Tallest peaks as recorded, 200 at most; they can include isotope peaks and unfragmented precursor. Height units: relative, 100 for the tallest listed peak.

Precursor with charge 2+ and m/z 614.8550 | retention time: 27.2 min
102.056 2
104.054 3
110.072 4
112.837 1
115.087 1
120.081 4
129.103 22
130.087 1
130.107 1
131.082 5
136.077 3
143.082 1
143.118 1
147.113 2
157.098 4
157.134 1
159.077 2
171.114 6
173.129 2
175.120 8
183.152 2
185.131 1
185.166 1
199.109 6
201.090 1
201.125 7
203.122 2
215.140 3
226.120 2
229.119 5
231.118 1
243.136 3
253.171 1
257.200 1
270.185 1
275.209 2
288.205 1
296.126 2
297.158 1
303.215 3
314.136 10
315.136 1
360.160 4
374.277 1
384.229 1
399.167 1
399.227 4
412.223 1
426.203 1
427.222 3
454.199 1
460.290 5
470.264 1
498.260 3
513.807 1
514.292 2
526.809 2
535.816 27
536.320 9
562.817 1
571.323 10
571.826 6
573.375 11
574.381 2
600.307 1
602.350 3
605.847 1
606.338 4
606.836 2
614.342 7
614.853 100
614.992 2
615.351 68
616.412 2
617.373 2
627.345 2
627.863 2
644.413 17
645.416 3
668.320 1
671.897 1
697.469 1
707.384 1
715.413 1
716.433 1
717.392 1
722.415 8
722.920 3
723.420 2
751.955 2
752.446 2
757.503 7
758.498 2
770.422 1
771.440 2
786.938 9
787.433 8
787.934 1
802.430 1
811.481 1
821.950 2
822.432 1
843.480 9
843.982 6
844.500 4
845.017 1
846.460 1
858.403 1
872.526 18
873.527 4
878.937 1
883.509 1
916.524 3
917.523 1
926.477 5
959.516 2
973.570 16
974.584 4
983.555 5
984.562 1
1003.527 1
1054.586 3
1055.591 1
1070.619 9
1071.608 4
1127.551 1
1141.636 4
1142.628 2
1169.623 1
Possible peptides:
- SAPTDLALTLAR 99%
Mods: none; Elemental formula: C53H93N15O18; Monoisotopic mass: 1227.6823 Da; Error: +10.7 ppm; Matched intensity: 62%; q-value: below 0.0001; From protein: Sulfur carrier protein FdhD (fdhD, A0A8S0W2J8); Position in protein: 222-233; Protein's organism: Acididesulfobacillus acetoxydans; Residues the ladder does not order: S1-A2, T9-L10
Peak labels: 175.120 -> y1+ +R, 460.290 -> y4+ +TLA, 573.375 -> y5+ +L, 644.413 -> y6+ +A, 757.503 -> y7+ +L, 872.526 -> y8+ +D, 973.570 -> y9+ +T, 1070.619 -> y10+ +P, 535.816 -> y10++, 159.077 -> b2+ +SA, 983.555 -> b10+, 1054.586 -> b11+ +A, 526.809 -> y10-H2O++, 562.817 -> y11-NH3++, 454.199 -> b5-H2O+, 131.082 -> a2+, 605.847 -> parent-H2O++, 606.338 -> parent-NH3++, 614.853 -> parent++, 157.134 -> internal LA-CO, 171.114 -> internal PT-CO, 185.131 -> internal LA, 199.109 -> internal PT, 201.125 -> internal DL-CO, 215.140 -> internal LT, 229.119 -> internal DL, 296.126 -> internal PTD-H2O, 314.136 -> internal PTD, 427.222 -> internal PTDL, 498.260 -> internal PTDLA, 536.320 -> y10++ M+1, 574.381 -> y5+ M+1, 606.836 -> parent-NH3++ M+1, 615.351 -> parent++ M+1, 645.416 -> y6+ M+1, 873.527 -> y8+ M+1, 984.562 -> b10+ M+1, 1055.591 -> b11+ M+1

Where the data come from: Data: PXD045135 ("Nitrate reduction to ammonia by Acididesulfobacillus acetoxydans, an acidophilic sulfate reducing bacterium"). Taxon: Acididesulfobacillus acetoxydans. Sample details: strain: DSM 29876; material: cells; medium: anoxic basal medium with glycerol and yeast extract; time: mid-exponential phase; treatment: nitrate as electron acceptor (20 mM nitrate). The enzyme used for digestion was trypsin. Instrument and fragmentation method: Orbitrap Exploris 480, HCD.